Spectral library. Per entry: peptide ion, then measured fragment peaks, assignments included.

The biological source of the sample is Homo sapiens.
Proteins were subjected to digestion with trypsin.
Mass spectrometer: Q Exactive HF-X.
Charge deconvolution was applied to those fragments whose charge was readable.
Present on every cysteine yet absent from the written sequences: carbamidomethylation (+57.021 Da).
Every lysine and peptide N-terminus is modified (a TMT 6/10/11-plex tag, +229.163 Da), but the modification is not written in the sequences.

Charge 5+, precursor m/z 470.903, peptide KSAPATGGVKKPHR
110.071:4.31 <imm. H>
116.071:1.38
136.076:1.43
141.102:1.55
158.092:2.13 <y1-NH3>
175.119:19.58 <y1>
213.840:2.21
230.170:12.05 <tag ion>
235.119:1.49 <int PH>
262.151:1.25
376.276:2.02
383.215:1.33
409.231:2.50 <y3>
459.097:3.05
467.300:1.87 <precursor-H2O^5>
467.501:3.00 <precursor-NH3^5>
467.699:2.89 <precursor-NH3^5 M+1>
516.333:1.90
534.087:1.68
559.376:1.90
559.433:4.02 <a1>
587.370:1.93
587.428:3.22 <b1>
590.377:1.81
646.465:3.51 <a2>
674.460:4.87 <b2>
682.352:2.10
717.502:13.07 <a3>
745.497:18.26 <b3>
885.592:1.50 <a5>
913.587:5.23 <b5>
941.488:11.05
1128.677:2.17 <b8>
1255.760:3.26
1319.832:1.48 <y8-NH3>
1336.859:5.41 <y8>
1437.906:8.43 <y9>
1447.869:4.33
1451.880:1.86
1508.944:6.70 <y10>
1585.001:1.93 <b10>
1588.974:3.34 <y11-NH3>
1605.996:26.88 <y11>
1677.033:1.64 <y12>
1764.064:2.23 <y13>
1784.132:3.33
1876.108:1.58
1914.267:3.97 <a11>
1942.263:8.73 <b11>
1963.196:1.82
1990.252:6.29
2018.238:9.92
2034.231:16.11
2041.251:11.24
2063.229:1.46
2121.326:5.17
2134.330:1.74
2148.380:12.37 <a13>
2174.339:2.14
2176.369:19.97 <b13>
2179.355:1.51
2193.361:100.00
2221.357:2.84
2224.365:2.03
Confidence: very strong, 99%

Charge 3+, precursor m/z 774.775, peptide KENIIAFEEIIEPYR
102.055:9.06 <imm. E>
110.071:25.61
120.081:46.87 <imm. F>
133.043:5.92
136.076:30.07 <imm. Y>
155.082:4.92
158.093:7.17 <y1-NH3>
159.092:15.34
169.097:5.52
173.150:5.28
175.119:30.02 <y1>
178.054:5.52
188.160:5.40
200.139:9.26
210.025:7.62
213.087:6.50
230.170:89.07 <tag ion>
233.129:5.62 <int PY-CO>
248.181:11.51
261.124:5.65 <int PY>
343.254:9.01
344.742:5.84
345.197:13.18
376.276:20.06
418.209:17.73 <y3-NH3>
435.235:39.77 <y3>
442.323:5.03
471.811:6.94
473.331:7.02
549.287:24.25
564.278:6.67 <y4>
587.430:6.43 <b1>
634.377:11.10
647.394:12.73
662.372:38.76
677.362:14.82 <y5>
716.471:13.56 <b2>
747.463:7.80
787.474:4.88
790.447:13.49 <y6>
802.519:14.17 <a3>
830.515:84.07 <b3>
901.362:5.30
915.603:100.00 <a4>
919.490:14.66 <y7>
920.434:8.15
929.571:5.20
943.598:69.77 <b4>
1028.688:18.08 <a5>
1048.531:15.25 <y8>
1056.682:68.50 <b5>
1123.690:6.65
1127.720:61.54 <b6>
1195.598:20.02 <y9>
1266.637:46.75 <y10>
1274.789:16.62 <b7>
1379.722:16.37 <y11>
1403.833:29.25 <b8>
1532.873:45.77 <b9>
1645.960:8.97 <b10>
1720.892:16.82
2062.087:31.52
2166.182:52.38
2322.300:51.82 <precursor>
Confidence: very strong, 99%

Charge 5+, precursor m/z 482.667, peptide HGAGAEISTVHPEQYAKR
101.071:4.84 <imm. Q>
102.055:7.21 <imm. E>
110.071:41.50 <imm. H>
112.050:2.54
120.081:3.60
136.076:3.79 <imm. Y>
170.121:9.95
173.129:2.33 <int IS-CO>
175.119:10.36 <y1>
175.156:2.03
184.118:17.71 <b1^2>
197.128:2.44
198.631:6.02
201.087:2.37 <int AE>
201.124:1.89 <int IS>
212.629:10.70 <b2^2>
215.139:6.22
230.170:19.10 <tag ion>
234.150:6.95
235.119:2.46 <int HP>
248.148:5.78 <b3^2>
248.181:5.24
258.109:3.15 <int EQ>
311.679:1.88
362.700:2.32
367.230:6.03 <b1>
376.276:16.14
397.219:2.73
400.272:2.90
424.251:10.16 <b2>
463.308:2.25
473.330:3.40
489.359:2.03
495.289:4.90 <b3>
500.303:2.45
505.319:1.91
552.310:34.52 <b4>
555.263:1.89
558.345:2.80
560.361:2.11
563.293:4.57
595.353:5.61 <a5>
623.347:11.80 <b5>
633.300:1.98
644.878:3.17
701.416:3.61
752.389:21.68 <b6>
813.551:4.86
865.471:2.03 <b7>
894.536:5.73 <y5>
900.630:10.16
934.493:4.08 <b8-H2O>
964.509:5.27
1023.576:6.41 <y6>
1120.632:100.00 <y7>
1239.680:5.79 <y8-H2O>
1257.690:29.25 <y8>
1290.840:12.52
1315.715:2.26
1338.860:3.62
1356.757:5.14 <y9>
1446.961:44.17
1457.808:4.22 <y10>
1544.839:18.54 <y11>
Confidence: very strong, 99%